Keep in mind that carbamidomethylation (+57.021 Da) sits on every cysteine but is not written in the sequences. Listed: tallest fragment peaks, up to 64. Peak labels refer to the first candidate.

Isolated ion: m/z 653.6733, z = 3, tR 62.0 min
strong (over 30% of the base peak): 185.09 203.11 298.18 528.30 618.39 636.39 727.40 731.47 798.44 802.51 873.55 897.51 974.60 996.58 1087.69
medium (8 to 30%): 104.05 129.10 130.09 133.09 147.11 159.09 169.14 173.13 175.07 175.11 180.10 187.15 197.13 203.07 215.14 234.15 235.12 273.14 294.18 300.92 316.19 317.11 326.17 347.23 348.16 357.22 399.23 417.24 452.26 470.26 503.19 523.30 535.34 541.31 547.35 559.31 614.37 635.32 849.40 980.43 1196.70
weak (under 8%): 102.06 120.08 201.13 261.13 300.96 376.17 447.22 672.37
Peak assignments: y4 at 528.30 | y8 at 897.51 | y7 at 798.44 | y9 at 996.58 | y6 at 727.40 | y1-18 at 129.10 | a2 at 175.07 | y1-17 at 130.09 | b3 at 317.11 | internal LM(ox)S at 348.16 | imm(W) at 159.09 | y11 at 1196.70 | imm(M) at 104.05 | b2 at 203.07 | y1 at 147.11 | y2 at 294.18 | b4 at 503.19 | y12^2 at 672.37 | imm(F) at 120.08
Suggested sequence: DSNWLM(ox)SIVVAAQPHFK
Match confidence: very strong
PTMs: oxidation on M6
Molecular formula: C89H135N23O25S
Precursor error: +13.3 ppm
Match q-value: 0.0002

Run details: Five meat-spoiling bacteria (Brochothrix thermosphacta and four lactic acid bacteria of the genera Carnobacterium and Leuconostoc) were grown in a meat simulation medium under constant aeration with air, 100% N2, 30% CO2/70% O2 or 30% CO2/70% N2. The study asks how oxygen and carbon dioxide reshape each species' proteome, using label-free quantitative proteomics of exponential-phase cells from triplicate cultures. Experimental condition: material: bacterial cells; medium: meat simulation medium; time: exponential growth phase. Peptides were generated by digestion with trypsin. Fragment spectra were generated by HCD and measured on Q Exactive HF-X.